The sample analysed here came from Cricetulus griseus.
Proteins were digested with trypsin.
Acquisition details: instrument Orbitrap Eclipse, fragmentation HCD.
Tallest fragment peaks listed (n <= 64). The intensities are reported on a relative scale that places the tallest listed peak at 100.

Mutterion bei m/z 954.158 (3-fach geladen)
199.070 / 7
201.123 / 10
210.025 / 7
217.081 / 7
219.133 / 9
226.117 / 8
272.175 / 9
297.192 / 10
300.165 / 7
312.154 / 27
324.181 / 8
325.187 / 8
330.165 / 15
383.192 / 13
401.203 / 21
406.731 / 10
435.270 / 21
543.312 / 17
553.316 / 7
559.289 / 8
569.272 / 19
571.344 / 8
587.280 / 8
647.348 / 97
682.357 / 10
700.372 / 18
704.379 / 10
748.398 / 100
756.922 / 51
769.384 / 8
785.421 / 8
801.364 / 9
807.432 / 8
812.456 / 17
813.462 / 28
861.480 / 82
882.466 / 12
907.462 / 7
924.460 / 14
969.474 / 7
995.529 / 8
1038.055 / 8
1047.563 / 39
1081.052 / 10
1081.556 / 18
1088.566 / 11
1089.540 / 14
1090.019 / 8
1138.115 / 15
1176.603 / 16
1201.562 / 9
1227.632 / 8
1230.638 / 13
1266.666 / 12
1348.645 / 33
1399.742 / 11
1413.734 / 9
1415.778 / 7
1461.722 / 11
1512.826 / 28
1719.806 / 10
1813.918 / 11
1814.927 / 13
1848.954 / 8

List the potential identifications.
ESLAWLSLIKEELGDEWLTPDLFR
Conf.: very high, 99%
Runners-up: none

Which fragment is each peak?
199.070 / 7 b2-18
201.123 / 10 internal SL
210.025 / 7 ?
217.081 / 7 b2
219.133 / 9 ?
226.117 / 8 ?
272.175 / 9 ?
297.192 / 10 ?
300.165 / 7 ?
312.154 / 27 b3-18
324.181 / 8 y5^2
325.187 / 8 ?
330.165 / 15 b3
383.192 / 13 b4-18
401.203 / 21 b4
406.731 / 10 ?
435.270 / 21 y3
543.312 / 17 ?
553.316 / 7 ?
559.289 / 8 a5
569.272 / 19 b5-18
571.344 / 8 ?
587.280 / 8 b5
647.348 / 97 y5
682.357 / 10 b6-18
700.372 / 18 b6
704.379 / 10 ?
748.398 / 100 y6
756.922 / 51 b13^2
769.384 / 8 b7-18
785.421 / 8 b14^2
801.364 / 9 ?
807.432 / 8 ?
812.456 / 17 ?
813.462 / 28 ?
861.480 / 82 y7
882.466 / 12 b8-18
907.462 / 7 b16^2
924.460 / 14 y15^2
969.474 / 7 ?
995.529 / 8 ?
1038.055 / 8 ?
1047.563 / 39 y8
1081.052 / 10 y18^2
1081.556 / 18 y18^2 M+1
1088.566 / 11 ?
1089.540 / 14 ?
1090.019 / 8 ?
1138.115 / 15 ?
1176.603 / 16 y9
1201.562 / 9 ?
1227.632 / 8 ?
1230.638 / 13 y20^2
1266.666 / 12 ?
1348.645 / 33 y11
1399.742 / 11 b12
1413.734 / 9 ?
1415.778 / 7 ?
1461.722 / 11 y12
1512.826 / 28 b13
1719.806 / 10 y14
1813.918 / 11 b16
1814.927 / 13 b16 M+1
1848.954 / 8 ?

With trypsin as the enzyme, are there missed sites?
Total missed: 1 (after K10).

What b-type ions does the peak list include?
b2, b3, b4, b5, b6, b12, b13, b14 and b16.

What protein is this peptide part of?
Deoxyribose-phosphate aldolase (I79_007226, G3H9Z3), residues 268 to 291 (not unique: other genes encoding it, 2).